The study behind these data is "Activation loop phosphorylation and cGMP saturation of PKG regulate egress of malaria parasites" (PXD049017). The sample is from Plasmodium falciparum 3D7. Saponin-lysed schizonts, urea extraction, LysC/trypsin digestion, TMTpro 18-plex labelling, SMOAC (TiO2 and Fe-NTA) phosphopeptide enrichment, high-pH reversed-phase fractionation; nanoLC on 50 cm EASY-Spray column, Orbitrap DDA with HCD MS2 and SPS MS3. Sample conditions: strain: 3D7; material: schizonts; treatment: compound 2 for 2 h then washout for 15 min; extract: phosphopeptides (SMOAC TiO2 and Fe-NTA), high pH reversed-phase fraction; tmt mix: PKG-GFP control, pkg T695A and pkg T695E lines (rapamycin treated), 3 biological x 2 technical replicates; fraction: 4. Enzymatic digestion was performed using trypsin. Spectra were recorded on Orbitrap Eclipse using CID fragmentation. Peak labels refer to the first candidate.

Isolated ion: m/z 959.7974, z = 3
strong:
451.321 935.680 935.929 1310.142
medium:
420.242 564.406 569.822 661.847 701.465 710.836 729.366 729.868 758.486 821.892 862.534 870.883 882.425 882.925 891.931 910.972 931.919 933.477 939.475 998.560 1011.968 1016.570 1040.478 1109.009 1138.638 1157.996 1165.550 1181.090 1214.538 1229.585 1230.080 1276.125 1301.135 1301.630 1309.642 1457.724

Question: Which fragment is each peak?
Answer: 451.321 = y1, 564.406 = y2, 701.465 = y3, 758.486 = y4, 1016.570 = y6, 1457.724 = y9, 729.366 = y9++, 1229.585 = y15++, 420.242 = b1, 1138.638 = b5, 569.822 = b5++, 710.836 = b7++, 998.560 = y6-H2O, 661.847 = b7-H3PO4++, 882.425 = b10-H3PO4++, 729.868 = y9++ iso1, 882.925 = b10-H3PO4++ iso1, 1230.080 = y15++ iso1

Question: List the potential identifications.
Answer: [+304.2071]-DNGK[+304.2071]DS[+79.9663]DYYDEEGHIK[+304.2071] (confident)

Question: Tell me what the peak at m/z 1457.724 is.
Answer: That's y9 at m/z 1457.724, in other words the last 9 residues (YYDEEGHIK), charge 1+.

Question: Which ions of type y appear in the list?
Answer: y1, y2, y3, y4, y6, y9 and y15.